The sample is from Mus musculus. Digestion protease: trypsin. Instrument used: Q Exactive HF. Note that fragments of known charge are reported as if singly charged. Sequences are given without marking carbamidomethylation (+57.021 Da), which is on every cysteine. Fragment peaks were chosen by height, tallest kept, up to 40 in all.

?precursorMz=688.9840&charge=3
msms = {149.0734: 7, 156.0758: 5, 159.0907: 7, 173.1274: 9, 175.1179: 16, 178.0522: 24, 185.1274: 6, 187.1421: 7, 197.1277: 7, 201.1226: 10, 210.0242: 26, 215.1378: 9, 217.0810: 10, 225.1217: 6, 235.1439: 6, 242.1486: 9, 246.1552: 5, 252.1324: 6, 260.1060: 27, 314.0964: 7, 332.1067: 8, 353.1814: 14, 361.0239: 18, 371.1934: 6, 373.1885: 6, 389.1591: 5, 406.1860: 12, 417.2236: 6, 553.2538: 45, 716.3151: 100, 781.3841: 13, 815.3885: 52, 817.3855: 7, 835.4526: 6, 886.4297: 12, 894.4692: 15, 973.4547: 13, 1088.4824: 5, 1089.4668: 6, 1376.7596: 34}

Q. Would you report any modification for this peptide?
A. Negative.

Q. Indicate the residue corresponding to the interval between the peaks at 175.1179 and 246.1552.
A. The observed gap, 71.0373, agrees with the residue mass of alanine (A), 71.0371.

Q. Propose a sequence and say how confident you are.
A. MQLSSLTSEDSAVYFCAR
Reliability: 99%

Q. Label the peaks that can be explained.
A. y1 +R at 175.1179, y2 +A at 246.1552, y3 +C at 406.1860, y4 +F at 553.2538, y5 +Y at 716.3151, y6 +V at 815.3885, y7 +A at 886.4297, y8 +S at 973.4547, y9 +D at 1088.4824, b2 +MQ at 260.1060, b3 +L at 373.1885, y3-NH3 at 389.1591, internal-LS-CO at 173.1274, internal-LT-CO at 187.1421, internal-LT-H2O at 197.1277, internal-LS at 201.1226, internal-LT at 215.1378, internal-SE at 217.0810, internal-QL at 242.1486, internal-SED-H2O at 314.0964, internal-SED at 332.1067

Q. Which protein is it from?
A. Immunoglobulin heavy variable 1-84 (Ighv1-84, P06327), residues 100 to 117; it is shared, with other genes numbering 41.

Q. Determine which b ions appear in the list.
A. b2 and b3.

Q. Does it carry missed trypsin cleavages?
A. None.